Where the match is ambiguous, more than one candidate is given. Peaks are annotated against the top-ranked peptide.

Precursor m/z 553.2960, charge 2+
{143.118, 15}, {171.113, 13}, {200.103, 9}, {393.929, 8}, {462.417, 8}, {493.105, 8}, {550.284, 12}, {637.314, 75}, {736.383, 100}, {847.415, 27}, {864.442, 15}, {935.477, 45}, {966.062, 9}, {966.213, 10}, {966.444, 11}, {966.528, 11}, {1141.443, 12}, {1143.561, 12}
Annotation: y5 (550.284) | y6 (637.314) | y7 (736.383) | y8 (864.442) | y9 (935.477) | b2 (171.113) | y8-NH3 (847.415) | a2 (143.118) | int(AQ) (200.103)
Interpretation: GIAQVSSTSQK (very strong)
Modified residues: none; Chemical formula: C45H80N14O18; Calculated monoisotopic mass: 1104.5775 Da; Error: -0.0 ppm; Matched intensity: 78%; Bond coverage: 5 of 10; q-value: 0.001; Organism: Spironucleus salmonicida; Neutral mass: 1104.577 Da

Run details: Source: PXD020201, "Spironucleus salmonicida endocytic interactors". organism=Spironucleus salmonicida. The proteins were cleaved with trypsin. Analysis was carried out on Orbitrap Fusion Lumos.